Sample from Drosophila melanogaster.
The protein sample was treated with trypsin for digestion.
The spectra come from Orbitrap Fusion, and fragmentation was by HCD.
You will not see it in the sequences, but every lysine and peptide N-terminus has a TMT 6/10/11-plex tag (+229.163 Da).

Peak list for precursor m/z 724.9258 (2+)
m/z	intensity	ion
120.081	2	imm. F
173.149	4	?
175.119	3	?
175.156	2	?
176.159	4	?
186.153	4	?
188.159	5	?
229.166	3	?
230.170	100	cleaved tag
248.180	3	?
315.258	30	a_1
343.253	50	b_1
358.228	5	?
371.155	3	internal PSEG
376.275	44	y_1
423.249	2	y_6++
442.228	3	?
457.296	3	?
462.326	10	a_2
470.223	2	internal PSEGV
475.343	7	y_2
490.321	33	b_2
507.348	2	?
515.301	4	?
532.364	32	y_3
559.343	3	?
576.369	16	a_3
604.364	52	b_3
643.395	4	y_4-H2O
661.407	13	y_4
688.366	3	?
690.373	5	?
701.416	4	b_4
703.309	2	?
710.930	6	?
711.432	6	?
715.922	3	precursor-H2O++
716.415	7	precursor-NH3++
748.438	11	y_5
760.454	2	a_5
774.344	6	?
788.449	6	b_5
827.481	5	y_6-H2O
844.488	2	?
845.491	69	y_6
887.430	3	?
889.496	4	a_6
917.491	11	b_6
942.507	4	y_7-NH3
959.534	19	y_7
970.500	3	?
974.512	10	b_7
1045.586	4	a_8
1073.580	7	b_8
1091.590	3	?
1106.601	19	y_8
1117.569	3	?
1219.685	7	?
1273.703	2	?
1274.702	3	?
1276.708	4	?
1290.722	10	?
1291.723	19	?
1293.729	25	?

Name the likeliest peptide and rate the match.
1) LFNPSEGVK | 0.99

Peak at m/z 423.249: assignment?
Assignment for m/z 423.249: y_6++, i.e. the last 6 residues (PSEGVK), charge 2+.

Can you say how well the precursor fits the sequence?
The calculated m/z is 724.9293, so the error is -4.8 ppm.

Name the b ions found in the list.
b1, b2, b3, b4, b5, b6, b7 and b8.